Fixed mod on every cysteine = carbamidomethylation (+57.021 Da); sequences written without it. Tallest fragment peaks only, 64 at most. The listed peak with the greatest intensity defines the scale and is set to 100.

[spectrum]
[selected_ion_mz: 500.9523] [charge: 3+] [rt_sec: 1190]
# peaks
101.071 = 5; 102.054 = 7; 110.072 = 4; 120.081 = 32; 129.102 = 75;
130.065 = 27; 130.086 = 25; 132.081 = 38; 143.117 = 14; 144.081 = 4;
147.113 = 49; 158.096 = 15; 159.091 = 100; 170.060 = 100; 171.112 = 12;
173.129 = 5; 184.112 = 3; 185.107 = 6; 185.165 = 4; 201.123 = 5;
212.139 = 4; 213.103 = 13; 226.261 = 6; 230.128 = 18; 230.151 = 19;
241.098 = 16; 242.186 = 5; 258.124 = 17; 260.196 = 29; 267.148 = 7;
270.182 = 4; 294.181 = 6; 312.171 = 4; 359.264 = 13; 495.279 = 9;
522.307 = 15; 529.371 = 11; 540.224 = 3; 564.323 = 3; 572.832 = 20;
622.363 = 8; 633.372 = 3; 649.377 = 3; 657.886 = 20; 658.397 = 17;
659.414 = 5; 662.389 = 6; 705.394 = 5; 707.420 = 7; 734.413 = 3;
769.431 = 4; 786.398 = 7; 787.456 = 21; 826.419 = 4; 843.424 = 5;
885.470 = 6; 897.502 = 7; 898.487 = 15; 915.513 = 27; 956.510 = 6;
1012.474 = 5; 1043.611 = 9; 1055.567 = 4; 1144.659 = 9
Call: WAVTKQEEGIVLK
Confidence in the match: very strong
Alternatives: none in contention
Modified residues: none
Precursor error: +0.2 ppm
Explained intensity: 62%
Residues whose order the peaks leave open: G9-I10
Fragment annotation:
mz,ion
101.071,immonium Q
102.054,immonium E
129.102,y(1)-H2O
130.086,y(1)-NH3
143.117,internal AV-CO
147.113,y(1)
159.091,immonium W
171.112,internal AV
173.129,internal VT-CO
201.123,internal VT
212.139,internal TK-H2O
230.128,a(2)
230.151,internal TK
242.186,y(2)-H2O
258.124,b(2)
260.196,y(2)
270.182,internal GIV
359.264,y(3)
495.279,p-NH3(3+)
522.307,y(9)(2+)
529.371,y(5)
564.323,y(10)-NH3(2+)
572.832,y(10)(2+)
622.363,y(11)(2+)
649.377,y(12)-NH3(2+)
657.886,y(12)(2+)
787.456,y(7)
826.419,b(7)-NH3
843.424,b(7)
897.502,y(8)-H2O
898.487,y(8)-NH3
915.513,y(8)
1012.474,b(9)-NH3
1043.611,y(9)
1144.659,y(10)

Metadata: enzyme=trypsin. Which instrument? Orbitrap Exploris 480.